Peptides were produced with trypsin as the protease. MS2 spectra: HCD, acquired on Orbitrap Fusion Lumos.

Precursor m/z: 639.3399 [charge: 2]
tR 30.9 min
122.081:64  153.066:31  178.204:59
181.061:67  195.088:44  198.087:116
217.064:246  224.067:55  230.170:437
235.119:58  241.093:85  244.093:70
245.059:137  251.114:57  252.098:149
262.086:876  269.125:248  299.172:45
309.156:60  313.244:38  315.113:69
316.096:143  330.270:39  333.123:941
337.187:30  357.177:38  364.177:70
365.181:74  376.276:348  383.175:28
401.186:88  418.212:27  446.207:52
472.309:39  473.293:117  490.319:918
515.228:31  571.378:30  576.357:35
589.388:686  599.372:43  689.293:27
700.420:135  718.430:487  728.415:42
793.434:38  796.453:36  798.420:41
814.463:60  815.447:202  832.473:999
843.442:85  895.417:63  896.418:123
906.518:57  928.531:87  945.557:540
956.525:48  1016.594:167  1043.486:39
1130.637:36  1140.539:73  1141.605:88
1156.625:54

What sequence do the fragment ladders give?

The precursor ion (m/z 639.3399, charge 2+) has a neutral mass of 1276.665 Da.

y series from the C-terminal end, starting value H2O + H+ (19.018):
y1 376.276: +357.258 = K(+229.16)
y2 490.319: +114.043 = N
y3 589.388: +99.069 = V
y4 718.430: +129.042 = E
y5 832.473: +114.043 = N
y6 945.557: +113.084 = L/I
y7 1016.594: +71.037 = A
y8 1130.637: +114.043 = N
Last y -> MH+ (whole peptide): 147.04 = M(+15.99)

b series read N-terminus first; origin at a proton (1.007):
b2 262.086: +261.079 = a gap that may be C(+57.02) + T, or M(+15.99) + N (this step gives no order)
b3 333.123: +71.037 = A
b4 446.207: +113.084 = L/I
b6 689.293: +243.086 = a gap that may be D + Q, or E + N, or G + W (this step gives no order)
Last b -> MH+ - H2O (whole peptide): 570.37 = a gap that this step does not resolve

The spectrum matches M[+15.9949]NALNEVNK[+229.1629], whose calculated mass is 1276.665 Da. The masses do not tell L from I, so that choice is not read from the ladders.

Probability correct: 0.99
Ions assigned: 832.473 -> y5; 333.123 -> b3; 490.319 -> y2; 262.086 -> b2; 589.388 -> y3; 945.557 -> y6; 718.430 -> y4; 230.170 -> tag ion; 376.276 -> y1; 269.125 -> b3-CH4SO; 815.447 -> y5-NH3; 1016.594 -> y7; 316.096 -> b3-NH3; 245.059 -> b2-NH3; 700.420 -> y4-H2O; 473.293 -> y2-NH3; 198.087 -> b2-CH4SO; 928.531 -> y6-NH3; 244.093 -> NE internal; 315.113 -> b3-H2O; 814.463 -> y5-H2O; 446.207 -> b4; 299.172 -> NAL internal; 472.309 -> y2-H2O; 357.177 -> LNE internal; 1130.637 -> y8; 571.378 -> y3-H2O; 418.212 -> a4; 689.293 -> b6